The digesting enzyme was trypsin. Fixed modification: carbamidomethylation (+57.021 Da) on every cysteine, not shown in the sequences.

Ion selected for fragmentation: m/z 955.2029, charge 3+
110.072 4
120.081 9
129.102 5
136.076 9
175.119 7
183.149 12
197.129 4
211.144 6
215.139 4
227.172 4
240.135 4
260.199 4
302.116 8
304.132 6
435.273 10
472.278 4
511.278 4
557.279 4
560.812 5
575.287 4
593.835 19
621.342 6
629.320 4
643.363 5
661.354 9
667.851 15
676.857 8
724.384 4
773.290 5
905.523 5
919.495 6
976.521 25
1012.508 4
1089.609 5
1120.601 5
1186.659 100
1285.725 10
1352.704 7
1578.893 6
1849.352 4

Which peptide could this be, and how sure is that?
VGM[Oxidation]LSAVPHLVMTIIVPIGGQIADFLR (confidence 0.99)

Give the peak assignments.
- 110.072: H immonium
- 120.081: F immonium
- 129.102: a2+
- 175.119: y1+
- 183.149: int(PI-CO)
- 197.129: int(VP)
- 211.144: int(PI)
- 215.139: int(TI)
- 240.135: b3-CH4SO+
- 304.132: b3+
- 435.273: y3+
- 511.278: b10++
- 557.279: b6-H2O+
- 560.812: b11++
- 575.287: b6+
- 593.835: y11++
- 621.342: y5+
- 643.363: y12++
- 667.851: b13-H2O++
- 676.857: b13++
- 724.384: b14-H2O++
- 919.495: y8+
- 976.521: y9+
- 1089.609: y10+
- 1186.659: y11+
- 1285.725: y12+
- 1352.704: b13+